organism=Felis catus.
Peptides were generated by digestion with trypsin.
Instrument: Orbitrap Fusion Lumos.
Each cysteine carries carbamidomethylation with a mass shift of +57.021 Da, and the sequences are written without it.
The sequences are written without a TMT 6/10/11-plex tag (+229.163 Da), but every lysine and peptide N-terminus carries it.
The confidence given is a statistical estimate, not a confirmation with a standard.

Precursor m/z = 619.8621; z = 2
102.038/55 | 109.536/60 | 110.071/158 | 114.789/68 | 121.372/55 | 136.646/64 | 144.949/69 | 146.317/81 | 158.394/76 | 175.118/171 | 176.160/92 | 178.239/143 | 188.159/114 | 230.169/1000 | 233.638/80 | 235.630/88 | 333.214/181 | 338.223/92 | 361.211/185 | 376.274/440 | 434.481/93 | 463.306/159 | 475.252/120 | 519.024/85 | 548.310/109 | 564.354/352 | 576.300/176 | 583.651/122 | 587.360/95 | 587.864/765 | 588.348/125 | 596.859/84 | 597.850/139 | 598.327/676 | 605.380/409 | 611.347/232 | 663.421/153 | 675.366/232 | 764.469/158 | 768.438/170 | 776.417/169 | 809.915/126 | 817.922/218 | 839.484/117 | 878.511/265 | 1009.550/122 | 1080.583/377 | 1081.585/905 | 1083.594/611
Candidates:
- MNTVTSK	near certain, 99%
Modified residues: only the fixed ones
Monoisotopic mass: 1237.7106 Da
Error: -0.8 ppm
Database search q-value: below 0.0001
From protein: V-type proton ATPase subunit C (ATP6V1C2, A0ABI7X4D4)
Residues: 22-28
Order not fixed by the main ion series: none
Peak assignments: whole tag 230.169, a1 333.214, b1 361.211, y1 376.274, y2 463.306, b2 475.252, a3 548.310, y3 564.354, b3 576.300, p-NH3^2+ 611.347, y4 663.421, b4 675.366, y5 764.469, b5 776.417, y6 878.511